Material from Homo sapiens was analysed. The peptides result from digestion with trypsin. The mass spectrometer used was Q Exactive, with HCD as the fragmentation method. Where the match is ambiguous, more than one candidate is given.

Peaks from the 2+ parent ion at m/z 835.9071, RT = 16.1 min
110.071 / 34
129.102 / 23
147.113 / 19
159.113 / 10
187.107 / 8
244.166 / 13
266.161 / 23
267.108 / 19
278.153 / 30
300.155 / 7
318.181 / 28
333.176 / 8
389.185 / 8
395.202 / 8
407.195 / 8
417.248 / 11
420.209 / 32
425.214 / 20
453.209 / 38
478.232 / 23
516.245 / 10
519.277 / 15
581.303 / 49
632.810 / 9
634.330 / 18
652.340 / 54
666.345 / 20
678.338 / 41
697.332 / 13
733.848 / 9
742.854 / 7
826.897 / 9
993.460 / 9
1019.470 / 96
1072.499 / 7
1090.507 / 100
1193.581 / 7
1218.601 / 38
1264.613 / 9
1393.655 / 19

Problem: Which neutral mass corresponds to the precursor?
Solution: Neutral mass = 2 × (m/z − 1.00728) = 1669.800 Da.

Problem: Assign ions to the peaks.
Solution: y1 +K 147.11; y2 +M 278.15; y3 +E 407.20; y4 +A 478.23; y9 1019.47; y10 +A 1090.51; y11 +K 1218.60; y13^2 +EH 742.85; b2 +SV 187.11; b4 +EH 453.21; b5 +K 581.30; b6 +A 652.34; b9 +PED 993.46; b11 +TV 1193.58; b12 +A 1264.61; b12^2 632.81; b13 +E 1393.66; b13^2 697.33; y1-H2O 129.10; y3-H2O 389.19; y10-H2O 1072.50; y13-H2O^2 733.85; b6-H2O 634.33; a2 159.11; a4 425.21; precursor-H2O^2 826.90; int HK 266.16; int EH 267.11; int VAE 300.16; int EHK 395.20; H immonium 110.07

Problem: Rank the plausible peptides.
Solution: SVEHKAPEDTVAEMK (high)

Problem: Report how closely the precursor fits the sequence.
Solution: A theoretical m/z of 835.9063 puts the error at +0.9 ppm.

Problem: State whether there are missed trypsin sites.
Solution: The number of missed sites is 1: after K5.